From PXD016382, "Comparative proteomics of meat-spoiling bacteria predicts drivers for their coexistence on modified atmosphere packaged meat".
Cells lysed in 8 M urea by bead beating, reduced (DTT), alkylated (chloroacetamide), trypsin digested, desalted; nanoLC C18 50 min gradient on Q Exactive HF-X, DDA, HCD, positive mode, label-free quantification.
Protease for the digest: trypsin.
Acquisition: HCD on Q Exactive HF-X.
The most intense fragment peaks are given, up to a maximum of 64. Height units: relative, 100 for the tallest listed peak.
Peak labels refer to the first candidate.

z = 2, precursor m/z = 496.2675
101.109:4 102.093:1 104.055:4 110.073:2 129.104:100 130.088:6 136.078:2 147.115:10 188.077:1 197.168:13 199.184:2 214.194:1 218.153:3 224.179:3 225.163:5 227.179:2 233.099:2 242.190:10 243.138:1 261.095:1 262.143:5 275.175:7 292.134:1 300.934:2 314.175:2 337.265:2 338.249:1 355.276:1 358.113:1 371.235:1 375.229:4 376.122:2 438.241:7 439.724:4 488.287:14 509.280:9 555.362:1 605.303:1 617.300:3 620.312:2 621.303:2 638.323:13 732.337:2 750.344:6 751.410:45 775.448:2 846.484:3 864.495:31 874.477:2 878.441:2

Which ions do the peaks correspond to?
262.14 (y2) | 375.23 (y3) | 621.30 (y5) | 750.34 (y6) | 878.44 (y7) | 439.72 (y7²⁺) | 242.19 (b2) | 371.24 (b3) | 617.30 (b5) | 732.34 (y6-H2O) | 224.18 (b2-H2O) | 225.16 (b2-NH3) | 214.19 (a2) | 101.11 (immonium K) | 104.06 (immonium M)

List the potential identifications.
LKEMDLKD [0.98]

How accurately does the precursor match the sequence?
The computed m/z is 496.2601; the error is therefore +15.0 ppm.

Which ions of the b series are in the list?
b2, b3 and b5.

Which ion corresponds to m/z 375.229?
The peak at m/z 375.229 is the ion y3, which here means the last 3 residues (LKD), charge 1+.